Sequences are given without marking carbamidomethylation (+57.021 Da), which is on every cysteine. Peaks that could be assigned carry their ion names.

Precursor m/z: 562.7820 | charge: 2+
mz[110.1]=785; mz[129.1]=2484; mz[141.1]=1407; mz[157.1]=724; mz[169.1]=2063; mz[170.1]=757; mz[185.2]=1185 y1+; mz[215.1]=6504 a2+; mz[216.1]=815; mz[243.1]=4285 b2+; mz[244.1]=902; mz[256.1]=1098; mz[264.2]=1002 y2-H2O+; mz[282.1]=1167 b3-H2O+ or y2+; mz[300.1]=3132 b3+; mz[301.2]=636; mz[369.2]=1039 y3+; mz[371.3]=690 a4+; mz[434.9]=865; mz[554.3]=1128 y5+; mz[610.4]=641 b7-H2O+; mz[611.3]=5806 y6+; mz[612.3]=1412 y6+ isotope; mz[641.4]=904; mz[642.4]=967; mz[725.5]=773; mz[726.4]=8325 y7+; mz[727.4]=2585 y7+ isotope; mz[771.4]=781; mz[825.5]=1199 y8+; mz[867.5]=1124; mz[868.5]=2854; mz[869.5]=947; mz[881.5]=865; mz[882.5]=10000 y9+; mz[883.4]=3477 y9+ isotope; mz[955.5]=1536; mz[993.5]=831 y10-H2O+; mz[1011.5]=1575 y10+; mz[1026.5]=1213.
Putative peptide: LEGVDGGQSPR[+10.0083]
Est. probability: 99%
Modified residues: a heavy SILAC label on R11
Backbone bonds with an ion: 8 of 10
Protein's organism: Homo sapiens
Measured neutral mass: 1123.549 Da
Order taken from the database: G7-Q8, S9-P10

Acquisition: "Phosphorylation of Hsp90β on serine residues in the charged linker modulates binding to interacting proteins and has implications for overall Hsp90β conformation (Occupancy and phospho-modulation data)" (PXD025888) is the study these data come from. The biological material was derived from Homo sapiens. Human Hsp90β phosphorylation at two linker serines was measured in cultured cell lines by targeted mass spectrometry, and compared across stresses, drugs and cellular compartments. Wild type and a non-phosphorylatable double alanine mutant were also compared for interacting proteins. MS instrument: Orbitrap Fusion. Low-resolution MS/MS; allow 0.5 m/z on fragment masses.